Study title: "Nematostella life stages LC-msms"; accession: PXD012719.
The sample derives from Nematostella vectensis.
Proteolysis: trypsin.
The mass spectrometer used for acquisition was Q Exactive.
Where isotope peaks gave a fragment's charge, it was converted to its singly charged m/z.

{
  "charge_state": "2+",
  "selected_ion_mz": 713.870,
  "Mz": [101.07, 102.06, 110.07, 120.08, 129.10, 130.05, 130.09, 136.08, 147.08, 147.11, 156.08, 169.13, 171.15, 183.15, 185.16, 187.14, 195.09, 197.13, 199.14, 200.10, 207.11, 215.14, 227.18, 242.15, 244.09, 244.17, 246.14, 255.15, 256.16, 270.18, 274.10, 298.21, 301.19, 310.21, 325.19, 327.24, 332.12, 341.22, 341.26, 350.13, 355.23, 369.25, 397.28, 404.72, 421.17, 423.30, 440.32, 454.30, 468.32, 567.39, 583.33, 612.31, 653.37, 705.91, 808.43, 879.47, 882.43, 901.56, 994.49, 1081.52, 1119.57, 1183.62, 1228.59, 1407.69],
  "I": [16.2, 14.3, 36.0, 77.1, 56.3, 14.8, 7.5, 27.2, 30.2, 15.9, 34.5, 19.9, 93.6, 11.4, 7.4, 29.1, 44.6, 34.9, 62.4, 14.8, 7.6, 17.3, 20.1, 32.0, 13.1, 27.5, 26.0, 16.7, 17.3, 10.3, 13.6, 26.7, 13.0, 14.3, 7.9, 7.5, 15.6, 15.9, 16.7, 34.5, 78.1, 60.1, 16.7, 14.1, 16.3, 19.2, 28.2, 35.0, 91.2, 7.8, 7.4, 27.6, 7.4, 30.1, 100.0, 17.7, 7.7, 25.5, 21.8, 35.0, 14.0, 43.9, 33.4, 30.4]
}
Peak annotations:
  110.07 Imm-H
  120.08 Imm-F
  156.08 y1
  171.15 a2
  199.14 b2
  255.15 y2
  256.16 GVV internal
  274.10 SDA internal
  332.12 FSD-H2O internal
  350.13 FSD internal
  404.72 y8^2
  421.17 FSDA internal
  612.31 y6
  808.43 y8
  879.47 y9
  994.49 y10
  1081.52 y11
  1228.59 y12
Sequences that fit: {"VVFSDAPVSNGVVH": 0.99}
PTMs: none; Elemental formula: C64H99N17O20; Calculated mass: 1425.7252 Da; Backbone bonds with an ion: 8 of 13; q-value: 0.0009; Protein match: FAS1 domain-containing protein (NEMVEDRAFT_v1g957, A7SGF8); Position in protein: 261-274; Organism: Nematostella vectensis; Measured neutral mass: 1425.725 Da; Stretches of unproven order: P7-V8, S9-V12